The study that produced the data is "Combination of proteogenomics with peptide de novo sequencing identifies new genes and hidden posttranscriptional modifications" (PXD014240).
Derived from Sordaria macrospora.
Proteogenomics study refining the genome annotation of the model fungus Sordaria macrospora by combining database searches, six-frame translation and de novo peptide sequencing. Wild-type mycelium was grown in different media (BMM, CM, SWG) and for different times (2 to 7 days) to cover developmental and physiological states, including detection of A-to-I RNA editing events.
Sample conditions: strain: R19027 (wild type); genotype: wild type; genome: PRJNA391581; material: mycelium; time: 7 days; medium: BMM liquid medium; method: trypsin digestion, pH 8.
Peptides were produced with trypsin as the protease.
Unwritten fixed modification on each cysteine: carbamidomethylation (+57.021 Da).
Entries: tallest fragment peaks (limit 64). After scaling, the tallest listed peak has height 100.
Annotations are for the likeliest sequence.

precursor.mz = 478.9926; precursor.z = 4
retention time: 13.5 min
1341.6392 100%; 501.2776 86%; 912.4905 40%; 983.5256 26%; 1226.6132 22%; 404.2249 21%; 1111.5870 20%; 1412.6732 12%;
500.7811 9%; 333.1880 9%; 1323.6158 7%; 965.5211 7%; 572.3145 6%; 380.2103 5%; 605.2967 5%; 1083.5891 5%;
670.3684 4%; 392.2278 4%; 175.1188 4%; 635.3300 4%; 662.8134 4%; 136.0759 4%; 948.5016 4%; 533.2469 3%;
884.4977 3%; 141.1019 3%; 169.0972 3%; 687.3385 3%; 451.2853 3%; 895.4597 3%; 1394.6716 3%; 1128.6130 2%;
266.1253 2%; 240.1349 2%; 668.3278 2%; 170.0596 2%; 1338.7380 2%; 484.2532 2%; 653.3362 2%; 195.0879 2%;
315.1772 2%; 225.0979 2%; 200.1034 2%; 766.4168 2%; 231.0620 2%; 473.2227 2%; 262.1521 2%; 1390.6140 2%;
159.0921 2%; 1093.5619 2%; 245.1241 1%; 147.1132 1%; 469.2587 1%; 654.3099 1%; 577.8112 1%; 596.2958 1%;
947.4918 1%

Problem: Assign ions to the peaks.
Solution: y1 +R at 175.1188 | y2 +S at 262.1521 | y3 +A at 333.1880 | y4 +A at 404.2249 | y5 +P at 501.2776 | y6 +A at 572.3145 | y7 +D at 687.3385 | b5 at 670.3684 | b6++ +L at 392.2278 | b7 +E at 912.4905 | b8 +A at 983.5256 | b9 +Q at 1111.5870 | b10 +D at 1226.6132 | b11 +D at 1341.6392 | b12 +A at 1412.6732 | y2-NH3 at 245.1241 | y3-H2O at 315.1772 | y5-NH3 at 484.2532 | b5-NH3 at 653.3362 | b6-NH3 at 766.4168 | b7-NH3 at 895.4597 | b8-H2O at 965.5211 | b10-NH3++ at 605.2967 | b11-NH3++ at 662.8134 | b12-H2O at 1394.6716 | a7 at 884.4977 | a9 at 1083.5891 | int(AP-CO) at 141.1019 | int(AP) at 169.0972 | int(AQ) at 200.1034 | int(DD) at 231.0620 | int(APA) at 240.1349

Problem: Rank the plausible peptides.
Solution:
  RRVEELEAQDDAPAASR, probability 0.99

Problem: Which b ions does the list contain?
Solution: b5, b6, b7, b8, b9, b10, b11 and b12.

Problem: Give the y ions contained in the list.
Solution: y1, y2, y3, y4, y5, y6 and y7.

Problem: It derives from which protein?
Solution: SGTA homodimerisation domain-containing protein (SMACR_03770, A0A8S8ZHQ7), residues 266 to 282.